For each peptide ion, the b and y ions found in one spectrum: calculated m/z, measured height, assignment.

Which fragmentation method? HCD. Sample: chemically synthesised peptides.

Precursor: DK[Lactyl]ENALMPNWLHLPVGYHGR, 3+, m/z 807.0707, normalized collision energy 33
1676.848(6) <y14>, 1545.807(33) <y13>, 1334.712(4) <y11>, 1148.632(20) <y10>, 1052.531(6) <y18(2+)>, 1035.548(56) <y9>, 988.010(6) <y17(2+)>, 944.475(5) <b16(2+)>,
930.988(10) <y16(2+)>, 898.489(36) <y8>, 895.470(8) <y15(2+)>, 838.928(21) <y14(2+)>, 785.405(100) <y7>, 773.407(53) <y13(2+)>, 724.881(5) <y12(2+)>, 667.859(4) <y11(2+)>,
630.273(23) <b5>, 589.284(7) <y5>, 559.236(3) <b4>, 518.278(4) <y9(2+)>, 445.193(14) <b3>, 369.199(3) <y3>, 316.150(34) <b2>, 232.140(3) <y2>,
175.119(10) <y1>

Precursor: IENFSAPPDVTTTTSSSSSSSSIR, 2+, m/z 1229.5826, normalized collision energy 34
1796.851(55) <y18>, 1699.798(15) <y17>, 1487.718(15) <y15>, 1388.650(28) <y14>, 1186.555(14) <y12>, 1085.507(14) <y11>, 984.459(10) <y10>, 898.929(100) <y18(2+)>,
897.427(9) <y9>, 850.403(7) <y17(2+)>, 810.395(7) <y8>, 357.177(8) <b3>, 243.134(11) <b2>, 175.119(11) <y1>

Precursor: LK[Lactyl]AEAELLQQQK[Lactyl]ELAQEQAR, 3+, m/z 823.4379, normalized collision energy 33
1528.771(10) <y12>, 1400.713(30) <y11>, 1324.711(6) <b11>, 1272.654(33) <y10>, 1196.652(8) <b10>, 1147.597(8) <b19(2+)>, 1144.596(79) <y9>, 1068.594(8) <b9>,
944.480(100) <y8>, 940.535(18) <b8>, 827.451(53) <b7>, 827.438(53) <b13(2+)>, 815.437(70) <y7>, 714.367(40) <b6>, 702.353(97) <y6>, 631.316(56) <y5>,
585.324(13) <b5>, 572.801(4) <y9(2+)>, 514.287(14) <b4>, 503.257(40) <y4>, 414.229(4) <b7(2+)>, 385.245(28) <b3>, 374.215(29) <y3>, 314.207(44) <b2>,
246.156(20) <y2>, 175.119(37) <y1>

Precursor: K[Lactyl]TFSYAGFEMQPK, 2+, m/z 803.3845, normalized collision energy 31
1405.646(10) <y12>, 1304.598(43) <y11>, 1157.530(54) <y10>, 1070.498(30) <y9>, 907.434(73) <y8>, 836.397(64) <y7>, 779.376(19) <y6>, 770.372(1) <b6>,
703.326(1) <y12(2+)>, 652.803(1) <y11(2+)>, 632.307(17) <y5>, 536.271(14) <b4>, 503.265(27) <y4>, 454.221(3) <y8(2+)>, 449.239(41) <b3>, 414.200(5) <b7(2+)>,
372.224(18) <y3>, 302.171(100) <b2>, 244.166(87) <y2>, 147.113(21) <y1>